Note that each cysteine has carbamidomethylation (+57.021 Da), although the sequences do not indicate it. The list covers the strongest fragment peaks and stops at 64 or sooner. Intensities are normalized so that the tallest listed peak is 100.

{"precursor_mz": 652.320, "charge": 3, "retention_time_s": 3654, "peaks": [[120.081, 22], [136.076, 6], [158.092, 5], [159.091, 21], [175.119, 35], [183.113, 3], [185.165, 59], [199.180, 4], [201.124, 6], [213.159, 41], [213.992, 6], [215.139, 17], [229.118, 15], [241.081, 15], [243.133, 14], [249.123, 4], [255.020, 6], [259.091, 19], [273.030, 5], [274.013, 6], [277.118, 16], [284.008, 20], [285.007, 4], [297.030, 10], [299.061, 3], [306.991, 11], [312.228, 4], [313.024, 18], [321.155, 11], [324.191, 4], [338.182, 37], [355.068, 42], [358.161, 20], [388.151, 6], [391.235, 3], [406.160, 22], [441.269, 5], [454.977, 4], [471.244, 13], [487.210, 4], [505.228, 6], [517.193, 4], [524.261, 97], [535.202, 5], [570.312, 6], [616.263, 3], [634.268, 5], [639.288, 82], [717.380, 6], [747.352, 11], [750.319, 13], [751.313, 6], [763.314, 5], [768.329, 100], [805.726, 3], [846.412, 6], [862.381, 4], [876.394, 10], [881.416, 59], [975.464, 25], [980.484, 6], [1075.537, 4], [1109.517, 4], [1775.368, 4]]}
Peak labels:
y1 +R 175.119
y2 +Y 338.182
y3 +W 524.261
y4 +D 639.288
y5 +E 768.329
y6 +I 881.416
y7 +V 980.484
y8 +E 1109.517
b2 +VL 213.159
b3 +V 312.228
b4 +E 441.269
b5 +E 570.312
b6 +F 717.380
b8 +EE 975.464
y1-NH3 158.092
y2-NH3 321.155
y5-H2O 750.319
a2 185.165
internal VE-CO 201.124
internal IE-CO 215.139
internal VE 229.118
internal EE-H2O 241.081
internal IE 243.133
internal EF-CO 249.123
internal EE 259.091
internal EF 277.118
internal VEE 358.161
internal EEF-H2O 388.151
internal EEF 406.160
internal LVEE 471.244
internal VEEF 505.228
internal EEFE 535.202
imm. F 120.081
imm. Y 136.076
imm. W 159.091
Call: VLVEEFEEVIEDWYR [confident, 99%]
Molecular formula: C91H131N19O29
Theoretical neutral mass: 1953.9360 Da
Species: Homo sapiens
Measured neutral mass: 1953.938 Da
Residues the ladder does not order: V1-L2

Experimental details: Material from Homo sapiens was analysed. Fragmentation was carried out by HCD.